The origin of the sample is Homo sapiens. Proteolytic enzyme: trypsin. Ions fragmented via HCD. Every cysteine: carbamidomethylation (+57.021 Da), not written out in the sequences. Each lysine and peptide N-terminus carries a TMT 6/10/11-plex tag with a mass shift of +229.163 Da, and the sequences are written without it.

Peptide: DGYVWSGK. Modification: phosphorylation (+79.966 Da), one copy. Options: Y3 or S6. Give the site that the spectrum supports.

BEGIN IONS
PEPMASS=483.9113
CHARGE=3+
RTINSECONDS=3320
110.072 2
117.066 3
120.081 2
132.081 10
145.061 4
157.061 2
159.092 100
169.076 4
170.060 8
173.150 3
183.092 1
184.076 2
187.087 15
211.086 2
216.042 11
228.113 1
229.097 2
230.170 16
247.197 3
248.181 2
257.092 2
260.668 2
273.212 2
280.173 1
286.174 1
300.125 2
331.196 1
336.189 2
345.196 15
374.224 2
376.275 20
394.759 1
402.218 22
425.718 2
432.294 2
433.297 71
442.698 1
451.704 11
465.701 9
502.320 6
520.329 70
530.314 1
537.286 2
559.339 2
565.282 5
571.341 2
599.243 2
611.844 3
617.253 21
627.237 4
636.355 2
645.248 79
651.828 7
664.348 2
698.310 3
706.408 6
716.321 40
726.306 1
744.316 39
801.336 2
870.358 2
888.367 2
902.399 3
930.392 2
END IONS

Localized to Y3: DGY(+79.97)VWSGK. ion(s): y3 at 520.329, b3 at 645.248 and b4 at 744.316 | fits: Y3 | does not fit: S6.

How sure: almost certain, 99%
Annotation: 117.066 = int. SG-CO, 145.061 = int. SG, 159.092 = imm(W), 216.042 = imm(Y(ph)), 230.170 = cleaved tag, 260.668 = y3²⁺, 345.196 = b1, 374.224 = a2, 376.275 = y1, 402.218 = b2, 433.297 = y2, 502.320 = y3-H2O, 520.329 = y3, 617.253 = a3, 627.237 = b3-H2O, 645.248 = b3, 706.408 = y4, 716.321 = a4, 726.306 = b4-H2O, 744.316 = b4, 902.399 = a5, 930.392 = b5